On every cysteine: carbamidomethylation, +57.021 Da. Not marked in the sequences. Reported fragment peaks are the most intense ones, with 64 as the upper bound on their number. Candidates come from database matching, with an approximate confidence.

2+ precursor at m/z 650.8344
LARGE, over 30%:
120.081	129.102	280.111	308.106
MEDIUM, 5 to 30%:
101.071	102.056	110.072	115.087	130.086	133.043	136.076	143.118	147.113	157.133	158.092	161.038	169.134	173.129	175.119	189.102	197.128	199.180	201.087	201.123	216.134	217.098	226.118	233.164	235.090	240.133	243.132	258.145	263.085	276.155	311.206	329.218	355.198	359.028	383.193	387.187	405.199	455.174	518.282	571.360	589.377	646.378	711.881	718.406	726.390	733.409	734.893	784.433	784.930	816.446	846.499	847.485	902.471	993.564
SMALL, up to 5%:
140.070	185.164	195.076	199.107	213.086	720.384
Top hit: CFFLSKIEEK [99%]
Monoisotopic mass: 1299.6533 Da
Mass error: +0.7 ppm
Taxon: Homo sapiens
Precursor neutral mass: 1299.654 Da
Stretches of unproven order: C1-F2
Labelled peaks:
147.113 y1 +K
276.155 y2 +E
405.199 y3 +E
518.282 y4 +I
646.378 y5 +K
733.409 y6 +S
846.499 y7 +L
993.564 y8 +F
308.106 b2 +CF
455.174 b3 +F
129.102 y1-H2O
130.086 y1-NH3
258.145 y2-H2O
387.187 y3-H2O
383.193 b6-H2O²⁺
133.043 a1
280.111 a2
173.129 int(LS-CO)
201.123 int(LS)
216.134 int(SK)
243.132 int(IE)
311.206 int(LSK-H2O)
329.218 int(LSK)
102.056 imm. E
120.081 imm. F

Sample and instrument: Organism(s): Homo sapiens. Conditions of this sample: material: peripheral blood mononuclear cells; treatment: untreated control; extract: nuclear proteins; method: Q Exactive LC-MS/MS. The protease used was trypsin. Fragmentation used: HCD.